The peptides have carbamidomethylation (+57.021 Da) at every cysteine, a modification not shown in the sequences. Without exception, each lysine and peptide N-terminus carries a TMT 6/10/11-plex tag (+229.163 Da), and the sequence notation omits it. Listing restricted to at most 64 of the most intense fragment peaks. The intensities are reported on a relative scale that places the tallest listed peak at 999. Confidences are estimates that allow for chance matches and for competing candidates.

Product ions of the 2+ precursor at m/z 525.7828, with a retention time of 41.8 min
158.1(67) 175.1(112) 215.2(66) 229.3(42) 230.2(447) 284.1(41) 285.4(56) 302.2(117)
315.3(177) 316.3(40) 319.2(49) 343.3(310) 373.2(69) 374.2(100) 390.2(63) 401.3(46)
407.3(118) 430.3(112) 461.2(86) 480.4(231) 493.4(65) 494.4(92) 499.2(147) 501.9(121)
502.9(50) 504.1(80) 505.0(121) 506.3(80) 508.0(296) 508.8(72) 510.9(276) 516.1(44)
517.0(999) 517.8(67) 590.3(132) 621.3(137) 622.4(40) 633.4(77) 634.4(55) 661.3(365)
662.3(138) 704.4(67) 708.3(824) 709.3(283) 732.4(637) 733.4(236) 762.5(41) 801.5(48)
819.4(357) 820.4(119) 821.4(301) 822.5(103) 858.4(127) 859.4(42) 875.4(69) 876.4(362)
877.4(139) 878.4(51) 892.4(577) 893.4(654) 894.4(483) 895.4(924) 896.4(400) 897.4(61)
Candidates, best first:
- LM(ox)QNSGR (low)
- LSQM(ox)NGR (very low)
More than one peptide fits the precursor and some of the fragments.
Annotation (first sequence):
517.0,prec-H2O^2
708.3,y6
732.4,b4
876.4,b6
819.4,b5
343.3,b1
709.3,y6 isotope
733.4,b4 isotope
315.3,a1
877.4,b6 isotope
590.3,a3
858.4,b6-H2O
820.4,b5 isotope
302.2,y3-NH3
175.1,y1
704.4,a4
158.1,y1-NH3
319.2,y3
801.5,b5-H2O

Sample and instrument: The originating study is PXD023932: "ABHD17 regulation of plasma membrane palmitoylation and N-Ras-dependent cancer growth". Taxonomy: Homo sapiens. Recorded for this sample: strain: OCI-AML3; material: cells. Enzyme: trypsin. Peptide fragmentation: CID. Fragment m/z values are accurate only to about 0.5.